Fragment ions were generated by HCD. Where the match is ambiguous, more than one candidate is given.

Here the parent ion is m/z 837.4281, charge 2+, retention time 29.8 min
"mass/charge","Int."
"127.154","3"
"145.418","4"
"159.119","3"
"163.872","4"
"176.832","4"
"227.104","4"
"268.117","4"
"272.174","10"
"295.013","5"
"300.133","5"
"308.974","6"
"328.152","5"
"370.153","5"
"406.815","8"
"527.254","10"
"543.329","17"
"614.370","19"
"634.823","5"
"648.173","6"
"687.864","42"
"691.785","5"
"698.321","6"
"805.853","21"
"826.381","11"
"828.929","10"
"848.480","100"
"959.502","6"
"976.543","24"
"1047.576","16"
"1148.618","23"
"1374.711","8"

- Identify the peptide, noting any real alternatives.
  AGGNPETAQPHAGTLPR
Conf.: 99%

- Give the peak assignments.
  int PE 227.104; y2 272.174; b4 300.133; int PET 328.152; int PETAQ 527.254; y5 543.329; y6 614.370; y13^2 687.864; b8 698.321; b9 826.381; p-NH3^2 828.929; y8 848.480; y9-NH3 959.502; y9 976.543; y10 1047.576; y11 1148.618; y13 1374.711

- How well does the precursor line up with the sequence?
  Taking 837.4213 as the calculated m/z, the error equals +8.1 ppm.

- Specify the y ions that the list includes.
  y2, y5, y6, y8, y9, y10, y11 and y13.

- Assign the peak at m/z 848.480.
  The ion at m/z 848.480 is y8, corresponding to the last 8 residues (PHAGTLPR), charge 1+.